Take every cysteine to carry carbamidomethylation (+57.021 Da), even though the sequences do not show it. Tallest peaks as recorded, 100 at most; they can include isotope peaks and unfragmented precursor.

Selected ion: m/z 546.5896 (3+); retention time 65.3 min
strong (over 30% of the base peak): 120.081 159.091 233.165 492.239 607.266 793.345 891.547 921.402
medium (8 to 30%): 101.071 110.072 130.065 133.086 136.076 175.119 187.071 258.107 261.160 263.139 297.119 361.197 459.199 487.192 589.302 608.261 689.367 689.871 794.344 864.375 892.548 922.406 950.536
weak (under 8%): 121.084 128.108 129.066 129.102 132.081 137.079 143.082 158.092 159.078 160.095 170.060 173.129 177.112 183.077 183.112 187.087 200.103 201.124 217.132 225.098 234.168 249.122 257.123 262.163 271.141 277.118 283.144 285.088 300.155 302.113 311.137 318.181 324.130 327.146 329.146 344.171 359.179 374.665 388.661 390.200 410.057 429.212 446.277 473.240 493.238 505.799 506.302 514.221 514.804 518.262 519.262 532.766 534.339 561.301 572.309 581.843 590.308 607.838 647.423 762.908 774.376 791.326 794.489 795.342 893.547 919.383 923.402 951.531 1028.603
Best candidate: FLGEAAQGAWDMWR - firm, 99%
Mass error: +0.8 ppm; Matched intensity: 62%; Cleavage: one end was not made by the enzyme; Stretches of unproven order: F1-L2, E4-A5
Annotated peaks: imm F (120.081), a2 (233.165), imm W (159.091), y5 (793.345), y4 (607.266), y3 (492.239), y7 (921.402), y1 (175.119), int(GEA) (258.107), b2 (261.160), y5 13C (794.344), imm Q (101.071), y7 13C (922.406), int(GE) (187.071), b6 (589.302), y6 (864.375), y2 (361.197), b5 (518.262), y5-NH3 2+ (388.661), a2 13C (234.168), int(GEAA) (329.146), int(GA) (129.066), imm F 13C (121.084), y1-NH3 (158.092), y7 13C2 (923.402), imm W 13C (160.095), y2-NH3 (344.171), int(WD) (302.113), y5 13C2 (795.342), y3 13C (493.238), int(GE-CO) (159.078), int(AQ) (200.103), b3 (318.181), int(LGE) (300.155), b4-H2O (429.212), a6 (561.301), int(AA) (143.082), b2 13C (262.163), b6 13C (590.308), int(AAQ) (271.141), int(AQG) (257.123), b5 13C (519.262), b8 (774.376)

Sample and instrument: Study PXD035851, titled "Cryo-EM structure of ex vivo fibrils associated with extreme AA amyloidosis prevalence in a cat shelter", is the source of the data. The biological material was derived from Felis catus. Digestion protease: trypsin. MS instrument: Q Exactive | fragmentation: HCD.